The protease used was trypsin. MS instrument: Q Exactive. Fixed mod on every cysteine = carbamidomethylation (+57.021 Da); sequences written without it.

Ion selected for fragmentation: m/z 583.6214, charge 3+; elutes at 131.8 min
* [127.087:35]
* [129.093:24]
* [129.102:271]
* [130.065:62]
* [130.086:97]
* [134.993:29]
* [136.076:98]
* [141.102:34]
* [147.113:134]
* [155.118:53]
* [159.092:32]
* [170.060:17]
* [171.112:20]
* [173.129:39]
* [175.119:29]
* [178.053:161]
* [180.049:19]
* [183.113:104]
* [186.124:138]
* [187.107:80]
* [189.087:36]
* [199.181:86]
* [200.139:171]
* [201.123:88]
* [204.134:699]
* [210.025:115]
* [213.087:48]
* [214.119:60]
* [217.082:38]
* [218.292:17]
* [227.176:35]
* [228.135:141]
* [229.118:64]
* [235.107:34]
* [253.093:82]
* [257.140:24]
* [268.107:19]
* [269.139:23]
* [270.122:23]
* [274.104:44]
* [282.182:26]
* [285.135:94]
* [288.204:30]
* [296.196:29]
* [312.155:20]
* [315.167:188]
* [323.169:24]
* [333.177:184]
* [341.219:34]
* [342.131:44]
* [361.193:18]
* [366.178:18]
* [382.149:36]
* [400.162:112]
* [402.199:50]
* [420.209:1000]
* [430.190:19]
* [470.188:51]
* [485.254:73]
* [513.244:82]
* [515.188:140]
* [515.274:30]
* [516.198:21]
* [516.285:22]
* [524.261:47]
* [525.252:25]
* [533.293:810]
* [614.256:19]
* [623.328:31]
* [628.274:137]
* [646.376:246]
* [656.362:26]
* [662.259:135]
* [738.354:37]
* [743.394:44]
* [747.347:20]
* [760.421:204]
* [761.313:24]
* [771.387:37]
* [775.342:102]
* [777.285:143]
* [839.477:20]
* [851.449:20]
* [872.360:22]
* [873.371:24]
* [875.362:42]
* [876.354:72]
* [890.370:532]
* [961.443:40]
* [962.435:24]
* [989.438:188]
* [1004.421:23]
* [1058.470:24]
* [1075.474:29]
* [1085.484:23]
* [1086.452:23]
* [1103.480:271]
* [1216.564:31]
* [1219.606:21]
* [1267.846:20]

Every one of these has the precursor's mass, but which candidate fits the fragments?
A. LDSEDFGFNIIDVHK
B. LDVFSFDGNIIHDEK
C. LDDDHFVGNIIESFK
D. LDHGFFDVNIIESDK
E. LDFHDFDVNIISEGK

E - LDFHDFDVNIISEGK. Per candidate, the matched b and y ions number 2 for A, 2 for B, 3 for C, 3 for D and 15 for E.

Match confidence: firm
Ions assigned:
129.102 → y1-H2O
130.086 → y1-NH3
147.113 → y1
186.124 → y2-H2O
187.107 → y2-NH3
189.087 → int. SE-CO
199.181 → int. II-CO
200.139 → int. NI-CO
201.123 → a2
204.134 → y2
214.119 → int. VN
217.082 → int. SE
227.176 → int. II
228.135 → int. NI
229.118 → b2
253.093 → int. HD
257.140 → int. FH-CO
274.104 → int. SEG
285.135 → int. FH
315.167 → y3-H2O
333.177 → y3
341.219 → int. NII
400.162 → int. DFH
402.199 → y4-H2O
420.209 → y4
485.254 → a4
513.244 → b4
515.188 → int. DFHD
533.293 → y5
628.274 → b5
646.376 → y6
743.394 → y7-NH3
747.347 → a6
760.421 → y7
775.342 → b6
872.360 → b7-H2O
873.371 → b7-H2O isotope
890.370 → b7
961.443 → a8
989.438 → b8
1086.452 → b9-NH3
1103.480 → b9
1216.564 → b10